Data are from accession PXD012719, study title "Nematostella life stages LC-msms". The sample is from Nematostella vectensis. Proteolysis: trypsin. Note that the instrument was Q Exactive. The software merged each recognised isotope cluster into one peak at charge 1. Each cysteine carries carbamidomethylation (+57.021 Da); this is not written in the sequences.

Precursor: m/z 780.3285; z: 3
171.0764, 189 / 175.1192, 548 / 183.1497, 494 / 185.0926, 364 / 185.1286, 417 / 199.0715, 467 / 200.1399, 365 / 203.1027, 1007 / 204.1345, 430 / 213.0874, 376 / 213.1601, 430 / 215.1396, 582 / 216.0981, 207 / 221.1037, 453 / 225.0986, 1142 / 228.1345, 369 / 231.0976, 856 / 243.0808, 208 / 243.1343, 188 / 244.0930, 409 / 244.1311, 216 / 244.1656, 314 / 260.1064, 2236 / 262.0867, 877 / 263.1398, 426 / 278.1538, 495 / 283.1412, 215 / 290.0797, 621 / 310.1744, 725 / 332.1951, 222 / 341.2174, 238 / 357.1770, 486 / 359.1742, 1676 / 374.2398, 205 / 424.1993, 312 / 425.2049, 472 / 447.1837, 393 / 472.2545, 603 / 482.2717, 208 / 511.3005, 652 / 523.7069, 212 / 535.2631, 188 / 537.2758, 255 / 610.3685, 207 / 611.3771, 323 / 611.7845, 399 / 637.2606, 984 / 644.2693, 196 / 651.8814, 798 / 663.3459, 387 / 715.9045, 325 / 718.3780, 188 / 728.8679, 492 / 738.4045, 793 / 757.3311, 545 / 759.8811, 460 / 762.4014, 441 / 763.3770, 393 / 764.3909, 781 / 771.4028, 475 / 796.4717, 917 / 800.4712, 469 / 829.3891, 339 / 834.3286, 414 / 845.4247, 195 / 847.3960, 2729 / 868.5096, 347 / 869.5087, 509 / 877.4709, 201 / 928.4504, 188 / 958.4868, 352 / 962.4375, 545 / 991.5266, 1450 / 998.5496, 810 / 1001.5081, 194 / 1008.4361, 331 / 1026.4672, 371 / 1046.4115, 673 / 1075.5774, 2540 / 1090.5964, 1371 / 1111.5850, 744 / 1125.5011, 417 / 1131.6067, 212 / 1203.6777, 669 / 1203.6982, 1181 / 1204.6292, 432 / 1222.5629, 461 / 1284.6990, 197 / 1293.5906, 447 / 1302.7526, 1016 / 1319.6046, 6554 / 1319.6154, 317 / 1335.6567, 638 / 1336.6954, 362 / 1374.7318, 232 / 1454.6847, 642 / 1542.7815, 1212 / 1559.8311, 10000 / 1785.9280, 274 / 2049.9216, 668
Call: CECDLRPDPAYDPICGTDGK (high)
Molecular formula: C95H147N27O36S3
Monoisotopic mass: 2337.9664 Da
Error: -1.2 ppm
Matched intensity: 14%
Bond coverage: 8 of 19
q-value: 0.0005
Source protein: Kazal-like domain-containing protein (NEMVEDRAFT_v1g107530, A7S7E2)
Position in protein: 118-137
Organism: Nematostella vectensis
Observed mass: 2337.964 Da
Labelled peaks: 847.3960 is y(8) | 637.2606 is y(6) | 262.0867 is a(2) | 1046.4115 is b(8) | 2049.9216 is y(18) | 290.0797 is b(2) | 962.4375 is y(9) | 1293.5906 is y(12) | 204.1345 is y(2) | 1125.5011 is y(10) | 834.3286 is b(6) | 829.3891 is y(8)-H2O | 424.1993 is y(8)++ | 523.7069 is b(8)++